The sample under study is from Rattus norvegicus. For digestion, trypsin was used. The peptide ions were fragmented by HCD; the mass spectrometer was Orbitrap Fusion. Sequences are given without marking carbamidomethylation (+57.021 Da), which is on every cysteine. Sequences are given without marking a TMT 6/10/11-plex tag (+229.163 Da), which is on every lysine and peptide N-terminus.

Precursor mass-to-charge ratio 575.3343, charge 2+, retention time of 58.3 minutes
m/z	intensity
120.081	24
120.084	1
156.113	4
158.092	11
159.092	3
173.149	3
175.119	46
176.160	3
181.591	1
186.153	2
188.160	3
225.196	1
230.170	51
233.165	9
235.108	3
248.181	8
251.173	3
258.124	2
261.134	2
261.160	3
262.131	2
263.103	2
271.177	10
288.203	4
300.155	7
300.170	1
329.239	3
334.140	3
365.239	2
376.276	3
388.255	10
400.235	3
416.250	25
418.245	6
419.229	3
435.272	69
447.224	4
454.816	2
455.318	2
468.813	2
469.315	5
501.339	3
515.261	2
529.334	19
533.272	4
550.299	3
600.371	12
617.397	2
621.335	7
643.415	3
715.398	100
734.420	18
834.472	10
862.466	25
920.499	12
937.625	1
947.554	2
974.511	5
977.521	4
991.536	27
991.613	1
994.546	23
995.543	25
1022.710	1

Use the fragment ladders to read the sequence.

The 2+ precursor ion, m/z 575.3343, has neutral mass 1148.654 Da.

The y ions, taken from the C-terminus, build up from water plus a proton (19.018):
y1 175.119: +156.101 = R
y2 288.203: +113.084 = L/I
y3 435.272: +147.069 = F
y4 550.299: +115.027 = D
y5 621.335: +71.036 = A
y6 734.420: +113.085 = L/I
Whole peptide (MH+) minus the last y ion: 415.24 = W with the terminal +229.16

b series, reading in from the N-terminus, initial value a proton (1.007):
b1 416.250: +415.243 = W with the terminal +229.16
b2 529.334: +113.084 = L/I
b3 600.371: +71.037 = A
b4 715.398: +115.027 = D
b5 862.466: +147.068 = F
Between the last b ion and the whole peptide (MH+ - H2O): 269.18 = a gap that may be L/I + R (this step gives no order)

The matched peptide is WLADFLR, calculated mass 1148.655 Da. Caveat: nothing in these steps tells L from I.

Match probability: 0.99
Marked peaks:
- immonium F, 120.081
- y1-17, 158.092
- immonium W, 159.092
- y1, 175.119
- tag ion, 230.170
- int FL-28, 233.165
- int DF-28, 235.108
- int FL, 261.160
- int DF, 263.103
- y2-17, 271.177
- y2, 288.203
- int LAD, 300.155
- int ADF, 334.140
- a1, 388.255
- b1, 416.250
- y3-17, 418.245
- y3, 435.272
- int LADF, 447.224
- a2, 501.339
- b2, 529.334
- y4-17, 533.272
- y4, 550.299
- b3, 600.371
- y5, 621.335
- b4, 715.398
- y6, 734.420
- a5, 834.472
- b5, 862.466